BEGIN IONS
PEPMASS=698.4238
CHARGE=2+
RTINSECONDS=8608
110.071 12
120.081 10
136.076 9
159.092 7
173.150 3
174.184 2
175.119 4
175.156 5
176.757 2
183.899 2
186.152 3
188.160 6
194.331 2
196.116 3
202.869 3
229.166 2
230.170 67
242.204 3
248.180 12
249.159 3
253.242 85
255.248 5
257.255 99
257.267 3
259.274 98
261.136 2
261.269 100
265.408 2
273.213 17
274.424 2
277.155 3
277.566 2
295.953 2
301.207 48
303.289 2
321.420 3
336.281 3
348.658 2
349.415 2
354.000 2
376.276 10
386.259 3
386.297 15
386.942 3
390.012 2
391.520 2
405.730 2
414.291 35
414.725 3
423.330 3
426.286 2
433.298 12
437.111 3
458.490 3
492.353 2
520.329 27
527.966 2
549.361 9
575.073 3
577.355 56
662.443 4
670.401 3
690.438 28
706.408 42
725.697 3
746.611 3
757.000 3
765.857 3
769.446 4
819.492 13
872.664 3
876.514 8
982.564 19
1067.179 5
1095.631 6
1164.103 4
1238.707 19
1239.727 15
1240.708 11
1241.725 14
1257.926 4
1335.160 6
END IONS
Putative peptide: (tmt)-AIYIWSGK(tmt)
ID confidence: firm, 99%
Modifications: a TMT 6/10/11-plex tag on the N-terminus and a TMT 6/10/11-plex tag on K8
Error: +0.2 ppm
Cleavages seen: 7 of 7
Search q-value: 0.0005
Order not shown by the fragments: none
Explained peaks: 376.276: y1 +K(tmt) | 433.298: y2 +G | 520.329: y3 +S | 706.408: y4 +W | 819.492: y5 +I | 982.564: y6 +Y | 1095.631: y7 +I | 301.207: b1 +(tmt)-A | 414.291: b2 +I | 577.355: b3 +Y | 690.438: b4 +I | 876.514: b5 +W | 273.213: a1 | 386.297: a2 | 549.361: a3 | 662.443: a4 | 136.076: Imm-Y | 159.092: Imm-W | 230.170: whole tag

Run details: Sample organism: Mytilus galloprovincialis. Recorded for this sample: run type: fraction series; material: gills; mixed conditions: control, solvent control (acetone) and TDCPP 10 µg/L at 7 and 28 days; extract: high pH reversed-phase peptide fraction; fraction: fraction 8. Enzyme used for proteolysis: trypsin. Measured on LTQ Orbitrap Elite.